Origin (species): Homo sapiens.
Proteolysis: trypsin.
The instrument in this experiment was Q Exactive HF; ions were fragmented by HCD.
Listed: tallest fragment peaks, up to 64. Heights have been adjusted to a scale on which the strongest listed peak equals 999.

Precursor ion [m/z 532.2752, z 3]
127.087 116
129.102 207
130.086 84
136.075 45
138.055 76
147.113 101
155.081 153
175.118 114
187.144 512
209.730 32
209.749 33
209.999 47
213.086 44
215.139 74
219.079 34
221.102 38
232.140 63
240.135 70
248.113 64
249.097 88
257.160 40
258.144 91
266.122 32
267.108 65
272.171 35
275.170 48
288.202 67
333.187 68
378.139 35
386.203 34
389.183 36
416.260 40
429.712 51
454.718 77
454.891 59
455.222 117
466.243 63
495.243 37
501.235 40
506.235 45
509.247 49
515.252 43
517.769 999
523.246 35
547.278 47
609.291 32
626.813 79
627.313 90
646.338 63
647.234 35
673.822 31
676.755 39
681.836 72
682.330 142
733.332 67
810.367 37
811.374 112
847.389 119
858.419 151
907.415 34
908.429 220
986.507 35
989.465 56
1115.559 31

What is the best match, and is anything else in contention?
TIQHEKPDLEEQK (0.99)

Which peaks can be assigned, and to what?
[(147.11, "y(1)"), (275.17, "y(2)"), (646.34, "y(5)"), (858.42, "y(7)"), (429.71, "y(7)(2+)"), (986.51, "y(8)"), (1115.56, "y(9)"), (626.81, "y(10)(2+)"), (215.14, "b(2)"), (609.29, "b(5)"), (129.10, "y(1)-H2O"), (130.09, "y(1)-NH3"), (257.16, "y(2)-H2O"), (258.14, "y(2)-NH3"), (386.20, "y(3)-H2O"), (681.84, "y(11)-H2O(2+)"), (682.33, "y(11)-NH3(2+)"), (187.14, "a(2)"), (627.31, "y(10)(2+) iso1")]

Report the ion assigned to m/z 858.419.
Peak m/z 858.419 -> y(7): the last 7 residues (PDLEEQK), charge 1+.

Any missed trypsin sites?
Missed cleavages: none.

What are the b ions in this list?
b2 and b5.